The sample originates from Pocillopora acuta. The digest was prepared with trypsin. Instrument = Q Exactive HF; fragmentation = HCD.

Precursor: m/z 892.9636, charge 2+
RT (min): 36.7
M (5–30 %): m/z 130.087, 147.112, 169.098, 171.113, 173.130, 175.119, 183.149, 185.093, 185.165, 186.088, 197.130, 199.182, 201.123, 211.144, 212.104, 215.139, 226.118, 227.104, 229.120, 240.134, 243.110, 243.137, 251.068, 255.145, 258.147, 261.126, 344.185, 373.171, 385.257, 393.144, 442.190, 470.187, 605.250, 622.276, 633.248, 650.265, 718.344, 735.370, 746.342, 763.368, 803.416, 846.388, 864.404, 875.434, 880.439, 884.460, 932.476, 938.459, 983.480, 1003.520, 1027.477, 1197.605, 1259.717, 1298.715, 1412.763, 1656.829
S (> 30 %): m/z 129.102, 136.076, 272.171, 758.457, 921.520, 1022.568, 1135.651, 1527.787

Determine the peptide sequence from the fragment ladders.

The precursor ion (m/z 892.9636, charge 2+) has a neutral mass of 1783.913 Da.

y ladder as read from the C-terminus, with water plus a proton (19.018) as the base:
y1 175.119: +156.101 = R
y2 272.171: +97.052 = P
y3 385.257: +113.086 = L/I
y? 758.457: +373.200 = a gap of unknown composition
y? 921.520: +163.063 = Y
y? 1022.568: +101.048 = T
y? 1135.651: +113.083 = L/I
y? 1298.715: +163.064 = Y
y? 1412.763: +114.048 = N
y? 1527.787: +115.024 = D
y? 1656.829: +129.042 = E
Remaining mass between the last y ion and MH+: 128.09 = K

b ladder, read from the N-terminal end, beginning with a proton (1.007):
b2 258.147: +257.140 = a gap that fits E + K, or R + T (order open)
b3 373.171: +115.024 = D
b? 763.368: +390.197 = a gap of unknown composition
b? 864.404: +101.036 = T
b? 1027.477: +163.073 = Y

That gives KEDNYLTY(373.200 Da)LPR; these steps do not settle the rest. Mass does not tell L from I, so L stands for either.

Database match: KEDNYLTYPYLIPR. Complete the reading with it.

The gap of 373.200 is PYL, calculated 373.200.
The peptide's calculated mass is 1783.914 Da.

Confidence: 0.99
Labelled peaks:
1022.57,y8
758.46,y6
1135.65,y9
921.52,y7
136.08,Y immonium
272.17,y2
1527.79,y12
1298.72,y10
240.13,b2-H2O
175.12,y1
373.17,b3
1412.76,y11
884.46,parent-NH3²⁺
470.19,b4-NH3
1027.48,b8
1656.83,y13
763.37,b6
633.25,b5-NH3
385.26,y3
735.37,a6
864.40,b7
183.15,int(IP-CO)
258.15,b2
746.34,b6-NH3
215.14,int(LT)
211.14,int(IP)
255.15,y2-NH3
197.13,int(LT-H2O)
261.13,int(YP)